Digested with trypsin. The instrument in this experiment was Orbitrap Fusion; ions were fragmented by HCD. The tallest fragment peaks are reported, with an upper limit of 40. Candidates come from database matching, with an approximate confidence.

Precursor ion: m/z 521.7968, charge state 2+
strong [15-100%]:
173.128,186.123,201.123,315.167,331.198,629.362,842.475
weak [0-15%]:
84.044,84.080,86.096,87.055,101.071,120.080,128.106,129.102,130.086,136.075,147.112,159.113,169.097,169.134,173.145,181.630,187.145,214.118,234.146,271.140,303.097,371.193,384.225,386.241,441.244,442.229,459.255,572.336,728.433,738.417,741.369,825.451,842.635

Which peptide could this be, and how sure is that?
* TVNVGIQPSK, 0.99

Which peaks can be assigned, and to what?
147.112 -> y1 +K, 234.146 -> y2 +S, 331.198 -> y3 +P, 459.255 -> y4 +Q, 572.336 -> y5 +I, 629.362 -> y6 +G, 728.433 -> y7 +V, 842.475 -> y8 +N, 201.123 -> b2 +TV, 315.167 -> b3 +N, 129.102 -> y1-H2O, 130.086 -> y1-NH3, 441.244 -> y4-H2O, 442.229 -> y4-NH3, 825.451 -> y8-NH3, 173.128 -> a2, 186.123 -> int(VN-CO), 214.118 -> int(VN), 271.140 -> int(NVG), 384.225 -> int(NVGI), 84.044 -> immonium Q-NH3, 84.080 -> immonium K-NH3, 86.096 -> immonium L/I, 87.055 -> immonium N, 101.071 -> immonium Q